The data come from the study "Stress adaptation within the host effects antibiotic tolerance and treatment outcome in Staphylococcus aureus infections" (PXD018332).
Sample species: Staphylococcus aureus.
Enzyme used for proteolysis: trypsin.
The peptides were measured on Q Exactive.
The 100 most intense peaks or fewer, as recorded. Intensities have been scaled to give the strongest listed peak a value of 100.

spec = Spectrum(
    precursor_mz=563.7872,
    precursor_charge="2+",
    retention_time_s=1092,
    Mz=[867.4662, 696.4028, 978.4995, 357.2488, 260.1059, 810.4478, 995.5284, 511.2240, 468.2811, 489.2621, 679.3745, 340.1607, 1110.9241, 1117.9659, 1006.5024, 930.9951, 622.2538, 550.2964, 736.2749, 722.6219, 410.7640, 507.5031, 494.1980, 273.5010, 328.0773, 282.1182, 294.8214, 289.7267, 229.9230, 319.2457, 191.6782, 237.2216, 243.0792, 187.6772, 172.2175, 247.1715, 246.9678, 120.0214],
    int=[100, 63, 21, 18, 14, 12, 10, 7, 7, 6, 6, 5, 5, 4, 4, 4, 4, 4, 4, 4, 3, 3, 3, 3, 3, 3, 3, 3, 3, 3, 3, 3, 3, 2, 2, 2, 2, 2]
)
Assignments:
mz,ion
357.25,y3
696.40,y6
810.45,y7
867.47,y8
995.53,y9
260.11,b2
468.28,y4-NH3
679.37,y6-NH3
978.50,y9-NH3
243.08,b2-NH3
340.16,int. PNQ
550.30,int. PNQPI
Candidate: MQGNPNQPIK (99%)
Bonds covered: 5 of 9; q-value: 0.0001; Precursor neutral mass: 1125.560 Da; Stretches of unproven order: P5-Q7, P8-K10